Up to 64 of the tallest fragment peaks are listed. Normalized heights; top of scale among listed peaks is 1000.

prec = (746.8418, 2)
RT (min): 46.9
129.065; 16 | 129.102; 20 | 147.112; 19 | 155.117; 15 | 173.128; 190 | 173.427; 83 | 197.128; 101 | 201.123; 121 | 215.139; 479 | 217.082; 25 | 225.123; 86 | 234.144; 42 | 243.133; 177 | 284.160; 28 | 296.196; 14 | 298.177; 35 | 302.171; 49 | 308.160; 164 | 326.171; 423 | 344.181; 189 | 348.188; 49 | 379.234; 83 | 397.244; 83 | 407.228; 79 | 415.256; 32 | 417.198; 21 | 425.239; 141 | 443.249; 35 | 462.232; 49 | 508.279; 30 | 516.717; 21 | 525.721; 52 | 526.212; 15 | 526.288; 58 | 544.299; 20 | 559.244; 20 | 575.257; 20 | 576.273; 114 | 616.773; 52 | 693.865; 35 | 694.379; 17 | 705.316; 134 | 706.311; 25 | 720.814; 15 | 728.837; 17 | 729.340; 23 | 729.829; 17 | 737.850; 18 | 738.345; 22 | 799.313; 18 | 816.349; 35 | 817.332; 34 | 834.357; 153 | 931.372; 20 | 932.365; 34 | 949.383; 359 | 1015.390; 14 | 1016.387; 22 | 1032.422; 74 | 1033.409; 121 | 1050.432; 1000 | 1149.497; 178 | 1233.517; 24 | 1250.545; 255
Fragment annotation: 147.112 y1 +K, 234.144 y2 +S, 348.188 y3 +N, 462.232 y4 +N, 576.273 y5 +N, 705.316 y6 +E, 834.357 y7 +E, 949.383 y8 +D, 1050.432 y9 +T, 525.721 y9²⁺, 1149.497 y10 +V, 575.257 y10²⁺, 1250.545 y11 +T, 243.133 b2 +EI, 344.181 b3 +T, 443.249 b4 +V, 544.299 b5 +T, 129.102 y1-H2O, 559.244 y5-NH3, 816.349 y7-H2O, 817.332 y7-NH3, 931.372 y8-H2O, 932.365 y8-NH3, 1032.422 y9-H2O, 1033.409 y9-NH3, 516.717 y9-H2O²⁺, 1233.517 y11-NH3, 616.773 y11-H2O²⁺, 225.123 b2-H2O, 326.171 b3-H2O, 425.239 b4-H2O, 526.288 b5-H2O, 215.139 a2, 415.256 a4, 173.128 int(TV-CO), 201.123 int(TV), 217.082 int(TD), 284.160 int(TVT-H2O), 302.171 int(TVT), 417.198 int(TVTD)
Assignment: EITVTDEENNNSK (prob. 99%)
Modifications: none
Chemical formula: C59H97N17O28
Protein: DNA-directed RNA polymerase subunit beta' (rpoC, C0D8B5)
Protein positions: 970-982
Observed mass: 1491.669 Da

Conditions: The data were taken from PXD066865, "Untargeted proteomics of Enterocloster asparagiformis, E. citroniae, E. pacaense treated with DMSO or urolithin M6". Study of urolithin metabolism by gut Enterocloster species. Cultures of E. asparagiformis, E. citroniae and E. pacaense were treated with urolithin M6 or DMSO vehicle, and untargeted proteomics was used to find proteins induced by the urolithin, leading to a 10-hydroxy urolithin dehydroxylase operon (uxd). Recorded for this sample: material: cell lysate; treatment: vehicle (DMSO); time: 4 h. Protein digestion was performed with trypsin. Instrument for these spectra: Orbitrap Fusion.